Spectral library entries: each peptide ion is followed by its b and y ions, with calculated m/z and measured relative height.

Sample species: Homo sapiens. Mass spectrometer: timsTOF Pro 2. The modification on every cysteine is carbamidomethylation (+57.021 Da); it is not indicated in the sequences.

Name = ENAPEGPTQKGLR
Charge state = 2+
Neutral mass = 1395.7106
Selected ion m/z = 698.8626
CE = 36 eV
Peak m/z,INTENSITY [%],annotation
345.224,100.00,y3
412.183,53.32,b4
473.319,93.31,y4
924.406,41.67,b9
1082.595,50.83,y10

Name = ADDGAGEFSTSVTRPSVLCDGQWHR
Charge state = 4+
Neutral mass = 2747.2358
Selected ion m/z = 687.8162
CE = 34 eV
Peak m/z,INTENSITY [%],annotation
430.157,78.96,b5
626.316,72.61,y4
798.364,23.16,y6
806.394,92.63,y13++
855.928,57.91,y14++
899.444,100.00,y15++
949.968,94.73,y16++
951.369,77.88,b10
958.395,48.41,y7
993.484,51.56,y17++
1067.018,97.90,y18++
1160.050,70.51,y20++

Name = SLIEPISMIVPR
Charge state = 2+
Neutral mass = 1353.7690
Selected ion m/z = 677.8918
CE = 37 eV
Peak m/z,INTENSITY [%],annotation
272.172,62.11,y2
314.207,31.05,b3
443.250,33.20,b4
484.324,34.67,y4
540.303,27.44,b5
615.365,24.91,y5
702.397,31.05,y6
740.419,7.22,b7
815.481,15.16,y7
912.534,100.00,y8
1041.576,18.77,y9
1154.660,21.66,y10

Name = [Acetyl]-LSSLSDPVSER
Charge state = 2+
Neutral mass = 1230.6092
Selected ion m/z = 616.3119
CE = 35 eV
Peak m/z,INTENSITY [%],annotation
243.134,92.24,b2
330.166,82.76,b3
443.250,100.00,b4
530.282,93.95,b5
587.315,55.18,y5
645.309,71.53,b6
702.342,11.21,y6
789.374,44.82,y7
902.458,99.12,y8
928.462,16.38,b9
989.490,60.35,y9

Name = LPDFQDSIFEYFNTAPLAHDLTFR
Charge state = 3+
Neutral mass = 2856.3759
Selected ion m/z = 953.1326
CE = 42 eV
Peak m/z,INTENSITY [%],annotation
326.171,48.66,b3
430.225,19.34,y7++
473.239,60.64,b4
535.293,59.33,y9++
536.319,41.33,y4
570.812,51.32,y10++
601.298,21.34,b5
621.336,60.64,y11++
651.346,64.01,y5
678.357,81.35,y12++
716.325,37.99,b6
751.891,46.66,y13++
788.405,56.69,y6
803.357,100.00,b7
859.442,42.68,y7
897.944,68.65,y15++
916.441,56.01,b8
971.478,57.32,y16++
972.526,28.00,y8
1069.579,43.99,y9
1071.536,60.64,y18++
1129.050,48.66,y19++
1140.616,51.32,y10
1192.552,35.33,b10
1193.079,70.65,y20++
1241.664,39.33,y11
1355.615,17.33,b11

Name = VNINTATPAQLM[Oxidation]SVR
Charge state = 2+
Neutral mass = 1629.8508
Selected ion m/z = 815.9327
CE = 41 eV
Peak m/z,INTENSITY [%],annotation
542.293,61.72,b5
613.330,93.85,b6
714.378,93.85,b7
749.397,85.21,y6
917.487,77.78,y8
1018.535,69.14,y9
1089.572,100.00,y10
1190.620,71.58,y11

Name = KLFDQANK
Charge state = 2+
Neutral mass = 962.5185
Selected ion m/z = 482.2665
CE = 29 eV
Peak m/z,INTENSITY [%],annotation
389.255,59.67,b3
460.251,100.00,y4
504.282,58.84,b4
575.278,46.22,y5
722.347,85.69,y6
817.420,64.70,b7
835.431,52.93,y7

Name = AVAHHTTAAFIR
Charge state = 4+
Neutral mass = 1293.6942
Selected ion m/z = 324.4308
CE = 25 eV
Peak m/z,INTENSITY [%],annotation
288.203,36.18,y2
359.685,48.24,b7++
435.271,40.70,y3
506.309,100.00,y4
516.268,35.67,b5
577.346,25.63,y5
678.393,4.52,y6
779.441,35.67,y7
916.500,34.18,y8

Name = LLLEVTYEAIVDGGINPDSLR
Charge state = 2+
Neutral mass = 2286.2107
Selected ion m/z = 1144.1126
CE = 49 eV
Peak m/z,INTENSITY [%],annotation
568.370,37.79,b5
587.315,100.00,y5
669.418,91.46,b6
701.358,48.78,y6
814.442,100.00,y7
832.482,59.77,b7
871.463,46.34,y8
928.485,57.32,y9
1032.561,23.17,b9
1043.512,45.12,y10
1142.580,62.21,y11
1255.664,59.77,y12
1455.744,51.22,y14
1618.807,45.12,y15

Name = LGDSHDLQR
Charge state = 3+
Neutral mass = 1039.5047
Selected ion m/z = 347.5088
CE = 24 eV
Peak m/z,INTENSITY [%],annotation
303.178,34.59,y2
334.677,37.92,y5++
369.674,58.74,b7++
378.193,67.48,y6++
416.262,75.00,y3
435.707,52.10,y7++
464.218,64.99,y8++
531.289,100.00,y4
625.258,18.33,b6
668.347,34.16,y5
738.342,34.16,b7
755.379,95.41,y6
870.406,17.50,y7

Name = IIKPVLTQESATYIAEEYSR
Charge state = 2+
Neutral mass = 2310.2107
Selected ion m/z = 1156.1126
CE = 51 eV
Peak m/z,INTENSITY [%],annotation
425.214,78.52,y3
664.476,100.00,b6
754.337,79.59,y6
765.523,86.04,b7
893.582,97.85,b8
1022.624,75.29,b9
1030.484,9.68,y8
1109.656,9.68,b10
1289.601,58.06,y11
1444.805,41.94,b13

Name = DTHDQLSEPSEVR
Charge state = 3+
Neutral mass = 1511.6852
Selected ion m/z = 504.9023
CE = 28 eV
Peak m/z,INTENSITY [%],annotation
274.187,20.67,y2
294.161,39.21,y5++
354.141,25.83,b3
403.230,30.10,y3
469.168,36.77,b4
490.262,10.03,y4
587.315,100.00,y5
597.226,63.53,b5
699.336,15.50,y12++
710.310,48.02,b6
716.357,33.74,y6
797.342,42.85,b7
803.389,24.32,y7
926.385,31.30,b8

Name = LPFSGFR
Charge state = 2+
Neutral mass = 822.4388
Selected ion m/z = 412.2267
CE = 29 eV
Peak m/z,INTENSITY [%],annotation
322.187,7.62,y2
379.209,20.58,y3
445.245,7.17,b4
466.241,39.01,y4
502.266,5.94,b5
613.309,100.00,y5
710.362,33.37,y6